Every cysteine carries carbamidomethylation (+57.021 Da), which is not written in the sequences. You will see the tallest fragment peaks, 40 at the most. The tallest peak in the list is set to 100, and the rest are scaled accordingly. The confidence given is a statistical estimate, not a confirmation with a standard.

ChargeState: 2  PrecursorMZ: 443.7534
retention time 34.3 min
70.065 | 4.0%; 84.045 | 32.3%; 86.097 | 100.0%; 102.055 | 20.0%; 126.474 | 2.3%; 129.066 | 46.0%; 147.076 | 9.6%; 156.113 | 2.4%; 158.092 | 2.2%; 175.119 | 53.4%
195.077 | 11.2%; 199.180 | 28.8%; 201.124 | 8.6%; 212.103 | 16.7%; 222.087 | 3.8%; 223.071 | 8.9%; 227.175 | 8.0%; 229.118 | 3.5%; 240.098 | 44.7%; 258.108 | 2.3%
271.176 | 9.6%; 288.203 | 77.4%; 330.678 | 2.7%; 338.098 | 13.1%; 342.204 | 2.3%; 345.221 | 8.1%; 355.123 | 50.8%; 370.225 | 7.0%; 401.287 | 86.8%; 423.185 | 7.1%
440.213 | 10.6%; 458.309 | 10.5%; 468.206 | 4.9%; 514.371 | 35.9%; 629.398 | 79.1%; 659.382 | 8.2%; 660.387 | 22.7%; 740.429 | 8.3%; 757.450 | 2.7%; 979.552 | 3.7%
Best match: EQDLLLR 99%
Formula: C38H67N11O13; Theoretical neutral mass: 885.4920 Da; Precursor error: +0.3 ppm; Explained intensity: 78%; Bonds covered: 6 of 6; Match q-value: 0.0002; Protein: DNA damage-binding protein 1 (SMACR_04731, A0A8S8ZEN6); Residues: 1069-1075; Protein's organism: Sordaria macrospora; Neutral mass: 885.492 Da; Order not fixed by the main ion series: none
Explained peaks:
84.045	immonium E-H2O
86.097	immonium L/I
102.055	a1
158.092	y1-NH3
175.119	y1
199.180	int LL-CO
201.124	int DL-CO
227.175	int LL
229.118	int DL
240.098	b2-H2O
258.108	b2
271.176	y2-NH3
288.203	y2
342.204	int DLL
355.123	b3-H2O
370.225	y6-H2O++
401.287	y3
468.206	b4-H2O
514.371	y4
629.398	y5
740.429	y6-NH3
757.450	y6

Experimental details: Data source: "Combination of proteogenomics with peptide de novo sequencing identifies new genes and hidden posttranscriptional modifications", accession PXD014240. Sampled organism(s): Sordaria macrospora. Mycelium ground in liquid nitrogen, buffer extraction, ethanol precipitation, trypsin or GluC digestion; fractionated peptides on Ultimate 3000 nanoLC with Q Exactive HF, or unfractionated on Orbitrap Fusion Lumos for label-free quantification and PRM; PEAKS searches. Conditions of this sample: strain: R19027 (wild type); genotype: wild type; genome: PRJNA391581; material: mycelium; time: 7 days; medium: BMM liquid medium; method: trypsin digestion, pH 8. Digested with trypsin.